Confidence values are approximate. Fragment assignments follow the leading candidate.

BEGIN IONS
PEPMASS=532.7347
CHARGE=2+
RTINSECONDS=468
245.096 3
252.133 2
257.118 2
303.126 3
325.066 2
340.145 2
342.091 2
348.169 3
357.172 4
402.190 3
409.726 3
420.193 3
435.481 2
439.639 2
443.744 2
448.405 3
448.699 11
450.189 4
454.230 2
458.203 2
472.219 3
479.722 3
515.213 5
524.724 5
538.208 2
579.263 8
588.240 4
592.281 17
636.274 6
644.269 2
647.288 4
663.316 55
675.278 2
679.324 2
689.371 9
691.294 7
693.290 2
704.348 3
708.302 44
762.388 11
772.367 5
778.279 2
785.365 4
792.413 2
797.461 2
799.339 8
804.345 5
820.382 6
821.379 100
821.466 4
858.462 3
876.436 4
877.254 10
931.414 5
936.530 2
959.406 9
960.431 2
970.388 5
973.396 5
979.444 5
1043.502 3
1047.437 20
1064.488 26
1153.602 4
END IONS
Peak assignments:
579.26 → y5
708.30 → y6
821.38 → y7
357.17 → b3
402.19 → y7-H2O++
340.15 → b3-NH3
Ranked matches: {"DQLEEDTSK": "leaning, 75%"}
Observed mass: 1063.455 Da

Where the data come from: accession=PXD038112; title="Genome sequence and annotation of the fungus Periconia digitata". Sampled organism(s): Periconia digitata. Sample details: strain: Y3 (CNCM I-4278); material: mycelium. The digestion used trypsin. Tandem mass spectra were obtained on timsTOF Pro.